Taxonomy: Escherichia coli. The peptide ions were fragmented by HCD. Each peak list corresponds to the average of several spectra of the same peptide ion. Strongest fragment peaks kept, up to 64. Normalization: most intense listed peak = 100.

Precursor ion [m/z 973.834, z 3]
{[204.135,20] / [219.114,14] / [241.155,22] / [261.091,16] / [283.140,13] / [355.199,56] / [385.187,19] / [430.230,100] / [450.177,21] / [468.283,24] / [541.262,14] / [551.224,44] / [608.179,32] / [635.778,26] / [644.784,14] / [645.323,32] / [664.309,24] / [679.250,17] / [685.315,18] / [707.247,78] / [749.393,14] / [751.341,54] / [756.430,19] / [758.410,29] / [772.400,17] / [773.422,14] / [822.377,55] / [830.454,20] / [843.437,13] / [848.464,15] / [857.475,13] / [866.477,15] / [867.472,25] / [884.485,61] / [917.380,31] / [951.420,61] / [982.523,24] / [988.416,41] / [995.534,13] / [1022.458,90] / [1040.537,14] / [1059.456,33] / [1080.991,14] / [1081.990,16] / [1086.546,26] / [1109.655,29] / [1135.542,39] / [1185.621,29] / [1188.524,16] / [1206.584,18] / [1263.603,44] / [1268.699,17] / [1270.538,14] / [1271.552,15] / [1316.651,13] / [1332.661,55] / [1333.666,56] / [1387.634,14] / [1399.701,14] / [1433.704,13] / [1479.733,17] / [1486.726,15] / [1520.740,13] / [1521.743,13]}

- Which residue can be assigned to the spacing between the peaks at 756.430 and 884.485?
  The separation is 128.055, consistent with glutamine (Q) at residue mass 128.059.

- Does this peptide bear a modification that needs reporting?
  Yes. Reportable: carbamidomethylation on C27.

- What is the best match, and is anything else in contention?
  LGLASSNLQPGFTLSGLGALAEASLTC(+57.02)DR (prob. 99%)

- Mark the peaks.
  1022.458  y9
884.485  b9
951.420  y8
822.377  y7
751.341  y6
1263.603  y12
551.224  y4
1135.542  y10
1185.621  b12
664.309  y5
450.177  y3
756.430  b8
1206.584  y11
866.477  b9-H2O
1521.743  y15 isotope
283.140  int QPG
1433.704  y14
1520.740  y15

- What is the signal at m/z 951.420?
  m/z 951.420 is y8: the last 8 residues (EASLTCDR), charge 1+.